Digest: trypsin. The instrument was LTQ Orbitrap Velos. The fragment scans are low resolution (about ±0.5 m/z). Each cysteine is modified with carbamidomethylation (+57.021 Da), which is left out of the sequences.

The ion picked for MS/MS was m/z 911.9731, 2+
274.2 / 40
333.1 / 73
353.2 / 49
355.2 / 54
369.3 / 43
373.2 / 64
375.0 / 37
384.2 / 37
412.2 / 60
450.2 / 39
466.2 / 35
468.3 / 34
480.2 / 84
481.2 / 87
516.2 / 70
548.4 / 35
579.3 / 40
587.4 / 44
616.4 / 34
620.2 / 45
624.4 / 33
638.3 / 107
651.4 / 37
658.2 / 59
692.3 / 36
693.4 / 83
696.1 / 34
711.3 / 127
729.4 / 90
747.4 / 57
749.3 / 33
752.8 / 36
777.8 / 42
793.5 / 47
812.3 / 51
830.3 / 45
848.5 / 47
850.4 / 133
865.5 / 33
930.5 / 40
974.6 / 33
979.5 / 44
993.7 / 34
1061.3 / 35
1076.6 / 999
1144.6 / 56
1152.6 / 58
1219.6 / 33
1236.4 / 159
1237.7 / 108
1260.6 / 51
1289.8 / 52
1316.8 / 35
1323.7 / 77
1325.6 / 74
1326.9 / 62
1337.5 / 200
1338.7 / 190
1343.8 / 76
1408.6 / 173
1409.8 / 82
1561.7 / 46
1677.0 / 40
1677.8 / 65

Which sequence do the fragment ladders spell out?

A precursor at m/z 911.9731 with charge 2+ means a neutral mass of 1821.932 Da.

The y ladder begins at 19.018 (water plus a proton) and is read from the C-terminus:
y 333.1: +314.1 = possibly K/Q + W (order not shown)
y 480.2: +147.1 = F
y 579.3: +99.1 = V
y 692.3: +113.0 = L/I
y 793.5: +101.2 = T
y 850.4: +56.9 = G
y 979.5: +129.1 = E
y 1076.6: +97.1 = P
y 1236.4: +159.8 = C(+57.02)
y 1337.5: +101.1 = T
y 1408.6: +71.1 = A
MH+ minus the last y ion: 414.3 = a stretch that the mass alone does not identify

b ions in order from the N-terminus, measured from a proton (1.007):
b 587.4: +586.4 = a stretch that the mass alone does not identify
b 747.4: +160.0 = C(+57.02)
b 1343.8: +596.4 = a stretch that the mass alone does not identify
b 1561.7: +217.9 = possibly A + F, or A + M(+15.99), or M + S (order not shown)
What is left from the last b ion to MH+ less water: 243.2 = possibly D + K/Q, or E + N, or G + W, or R + S (order not shown)

Given the precursor mass, the b ion at 1561.7 and the y ion at 333.1 break bonds that are 70.9 apart: A

Result: <gap 414.3>ATCPEGTLVFA<gap 243.2>, incomplete where a mass is shown. L stands for leucine or isoleucine, which have the same mass.

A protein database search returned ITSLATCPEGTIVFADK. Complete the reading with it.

ITSL weighs 414.248, for the gap of 414.3.
DK weighs 243.122, for the gap of 243.2.
Whole peptide: calculated 1821.918 Da, measured 1821.932.

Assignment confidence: 99%
Assignments: 333.1 y3 | 480.2 y4 | 579.3 y5 | 692.3 y6 | 793.5 y7 | 850.4 y8 | 979.5 y9 | 1076.6 y10 | 1236.4 y11 | 1337.5 y12 | 1408.6 y13 | 587.4 b6 | 747.4 b7 | 1343.8 b13 | 1561.7 b15 | 481.2 y9-H2O²⁺ | 1219.6 y11-NH3 | 468.3 b5-H2O | 729.4 b7-H2O | 1325.6 b13-H2O | 274.2 a3 | 1409.8 y13 M+1